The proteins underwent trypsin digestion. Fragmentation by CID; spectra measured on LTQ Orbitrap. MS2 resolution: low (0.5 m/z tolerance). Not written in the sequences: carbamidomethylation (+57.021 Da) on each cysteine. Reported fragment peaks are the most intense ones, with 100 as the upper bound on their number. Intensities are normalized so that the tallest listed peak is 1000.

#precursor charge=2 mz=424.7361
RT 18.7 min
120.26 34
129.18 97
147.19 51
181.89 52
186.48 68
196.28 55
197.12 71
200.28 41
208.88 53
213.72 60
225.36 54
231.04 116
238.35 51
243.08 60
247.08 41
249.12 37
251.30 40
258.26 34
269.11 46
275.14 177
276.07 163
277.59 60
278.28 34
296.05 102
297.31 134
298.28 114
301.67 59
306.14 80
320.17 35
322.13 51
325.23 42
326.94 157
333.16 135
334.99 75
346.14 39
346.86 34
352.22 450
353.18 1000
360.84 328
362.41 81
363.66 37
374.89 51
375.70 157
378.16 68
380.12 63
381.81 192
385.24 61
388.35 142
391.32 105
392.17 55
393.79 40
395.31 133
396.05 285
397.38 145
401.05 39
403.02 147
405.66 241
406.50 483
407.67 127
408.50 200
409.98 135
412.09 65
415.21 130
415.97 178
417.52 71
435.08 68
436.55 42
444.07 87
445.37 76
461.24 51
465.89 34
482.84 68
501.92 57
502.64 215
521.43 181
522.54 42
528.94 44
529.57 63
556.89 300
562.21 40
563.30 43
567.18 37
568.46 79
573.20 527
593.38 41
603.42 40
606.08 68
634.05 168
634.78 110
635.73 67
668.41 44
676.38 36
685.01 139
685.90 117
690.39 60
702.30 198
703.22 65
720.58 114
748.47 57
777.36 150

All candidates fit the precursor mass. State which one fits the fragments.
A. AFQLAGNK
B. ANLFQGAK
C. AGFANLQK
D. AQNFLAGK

C (AGFANLQK). For the b and y ions, the match counts are 6 for A, 7 for B, 14 for C and 8 for D.

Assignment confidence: 0.99
Assigned peaks: 147.19 is y1, 275.14 is y2, 276.07 is b3, 360.84 is y6²⁺, 388.35 is y3, 415.97 is p-H2O²⁺, 444.07 is b5-NH3, 461.24 is b5, 573.20 is y5, 702.30 is b7, 703.22 is b7 iso1, 777.36 is y7